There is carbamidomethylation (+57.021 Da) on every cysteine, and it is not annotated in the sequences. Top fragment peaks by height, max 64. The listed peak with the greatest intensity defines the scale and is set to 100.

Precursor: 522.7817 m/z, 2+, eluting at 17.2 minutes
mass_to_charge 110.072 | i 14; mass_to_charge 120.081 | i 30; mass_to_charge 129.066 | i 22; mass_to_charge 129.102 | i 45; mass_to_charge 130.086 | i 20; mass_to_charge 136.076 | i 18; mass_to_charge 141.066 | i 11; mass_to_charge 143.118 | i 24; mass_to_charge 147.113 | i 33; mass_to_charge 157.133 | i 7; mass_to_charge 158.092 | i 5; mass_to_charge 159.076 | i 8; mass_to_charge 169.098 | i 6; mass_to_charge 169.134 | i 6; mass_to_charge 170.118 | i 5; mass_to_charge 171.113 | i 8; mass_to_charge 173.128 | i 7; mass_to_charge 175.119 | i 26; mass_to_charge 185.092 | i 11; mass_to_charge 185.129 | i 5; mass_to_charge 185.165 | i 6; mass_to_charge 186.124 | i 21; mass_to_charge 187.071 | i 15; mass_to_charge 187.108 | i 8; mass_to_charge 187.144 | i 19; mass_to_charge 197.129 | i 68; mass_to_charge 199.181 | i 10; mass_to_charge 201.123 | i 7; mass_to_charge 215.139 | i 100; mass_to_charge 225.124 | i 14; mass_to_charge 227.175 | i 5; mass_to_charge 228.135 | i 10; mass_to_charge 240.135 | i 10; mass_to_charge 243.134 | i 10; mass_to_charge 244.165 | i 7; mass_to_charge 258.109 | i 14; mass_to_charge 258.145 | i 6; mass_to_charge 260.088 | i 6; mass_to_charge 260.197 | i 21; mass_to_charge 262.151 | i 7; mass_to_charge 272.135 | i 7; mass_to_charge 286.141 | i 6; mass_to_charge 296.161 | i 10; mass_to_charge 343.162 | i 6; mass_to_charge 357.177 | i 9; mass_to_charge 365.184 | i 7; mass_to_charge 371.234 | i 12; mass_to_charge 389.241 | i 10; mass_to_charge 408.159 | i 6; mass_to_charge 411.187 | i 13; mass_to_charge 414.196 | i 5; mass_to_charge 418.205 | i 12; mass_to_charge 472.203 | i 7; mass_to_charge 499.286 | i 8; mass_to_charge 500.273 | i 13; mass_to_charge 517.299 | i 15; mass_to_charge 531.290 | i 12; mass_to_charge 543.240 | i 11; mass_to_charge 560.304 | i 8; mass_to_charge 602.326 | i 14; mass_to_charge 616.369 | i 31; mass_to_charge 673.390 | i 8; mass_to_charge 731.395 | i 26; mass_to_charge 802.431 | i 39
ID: EIADVQELK
Confidence: 99%
Runners-up: nothing close
Molecular formula: C45H77N11O17
Share of listed intensity explained: 45%
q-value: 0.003
Order not shown by the fragments: E1-I2
Ion assignments: 147.113 y1 +K, 260.197 y2 +L, 389.241 y3 +E, 517.299 y4 +Q, 616.369 y5 +V, 731.395 y6 +D, 802.431 y7 +A, 243.134 b2 +EI, 129.102 y1-H2O, 130.086 y1-NH3, 499.286 y4-H2O, 500.273 y4-NH3, 225.124 b2-H2O, 296.161 b3-H2O, 411.187 b4-H2O, 215.139 a2, 286.141 ADV internal, 343.162 DVQ internal, 357.177 VQE internal, 414.196 ADVQ internal, 472.203 DVQE internal

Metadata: The peptides come from proteins digested with trypsin. Instrument used: Q Exactive.